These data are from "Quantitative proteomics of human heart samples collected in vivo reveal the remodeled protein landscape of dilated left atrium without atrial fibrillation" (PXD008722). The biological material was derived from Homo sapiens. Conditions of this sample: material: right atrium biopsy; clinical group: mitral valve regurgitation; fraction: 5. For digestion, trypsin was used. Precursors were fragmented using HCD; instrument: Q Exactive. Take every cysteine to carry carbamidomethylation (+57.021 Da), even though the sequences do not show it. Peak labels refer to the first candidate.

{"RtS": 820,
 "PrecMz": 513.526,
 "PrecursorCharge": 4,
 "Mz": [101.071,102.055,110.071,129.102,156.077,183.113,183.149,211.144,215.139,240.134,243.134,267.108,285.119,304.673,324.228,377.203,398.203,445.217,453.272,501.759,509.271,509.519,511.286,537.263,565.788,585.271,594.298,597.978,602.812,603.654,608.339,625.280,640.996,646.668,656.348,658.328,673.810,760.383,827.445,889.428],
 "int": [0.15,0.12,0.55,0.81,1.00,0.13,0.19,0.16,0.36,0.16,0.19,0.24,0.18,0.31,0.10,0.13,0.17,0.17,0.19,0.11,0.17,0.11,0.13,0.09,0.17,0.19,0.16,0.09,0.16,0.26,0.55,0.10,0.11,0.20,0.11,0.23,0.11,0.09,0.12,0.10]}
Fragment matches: 101.071 imm Q, 102.055 imm E, 110.071 imm H, 156.077 y1, 183.149 int(PL-CO), 211.144 int(PL), 215.139 a2, 243.134 b2, 267.108 y2-H2O, 285.119 y2, 304.673 y5 2+, 324.228 int(PLL), 398.203 y3, 445.217 b7 2+, 453.272 int(PLLE), 501.759 b8 2+, 509.271 parent-NH3 4+, 509.519 parent-NH3 4+ M+1, 511.286 y4, 565.788 b9 2+, 594.298 b10 2+, 603.654 y15 3+, 608.339 y5, 646.668 y16 3+, 658.328 b11 2+, 760.383 b6, 827.445 b14 2+, 889.428 b7
Call: IESHRHELQGQKPLLEH
Reliability: near certain
Elemental formula: C89H143N29O27
Theoretical neutral mass: 2050.0708 Da
Explained intensity: 75%
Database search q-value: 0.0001
Protein: Protein FAM114A2 (FAM114A2, Q9NRY5)
Taxon: Homo sapiens
Observed mass: 2050.075 Da
Order not fixed by the main ion series: S3-H6